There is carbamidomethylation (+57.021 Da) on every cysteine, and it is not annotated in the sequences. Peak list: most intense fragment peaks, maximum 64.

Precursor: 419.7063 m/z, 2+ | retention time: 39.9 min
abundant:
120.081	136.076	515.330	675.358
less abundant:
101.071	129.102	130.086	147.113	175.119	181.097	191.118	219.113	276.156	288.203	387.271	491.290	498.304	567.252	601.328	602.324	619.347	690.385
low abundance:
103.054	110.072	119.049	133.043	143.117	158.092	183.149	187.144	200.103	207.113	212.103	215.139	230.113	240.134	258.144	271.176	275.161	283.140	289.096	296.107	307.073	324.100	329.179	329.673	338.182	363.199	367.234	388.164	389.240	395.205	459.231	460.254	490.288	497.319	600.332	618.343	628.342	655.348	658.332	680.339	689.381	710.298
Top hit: TGIGN(deam)GYR, 85%
Theoretical neutral mass: 837.3981 Da
Share of listed intensity explained: 21%
Source protein: Plasminogen (Plg, P20918)
Location: 105-112
Taxon: Mus musculus
Measured neutral mass: 837.398 Da
Assignments: 136.076 [Imm-Y] | 158.092 [y1-NH3] | 175.119 [y1] | 329.179 [b4] | 338.182 [y2] | 395.205 [y3] | 567.252 [y5] | 680.339 [y6]

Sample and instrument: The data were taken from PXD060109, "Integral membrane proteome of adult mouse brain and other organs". The sample originates from Mus musculus. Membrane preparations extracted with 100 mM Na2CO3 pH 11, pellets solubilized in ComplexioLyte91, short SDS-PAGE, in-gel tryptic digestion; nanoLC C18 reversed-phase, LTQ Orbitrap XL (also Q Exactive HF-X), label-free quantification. Experimental condition: genotype: wild type; material: lung; extract: integral membrane fraction (carbonate-extracted); time: adult. The protein sample was treated with trypsin for digestion.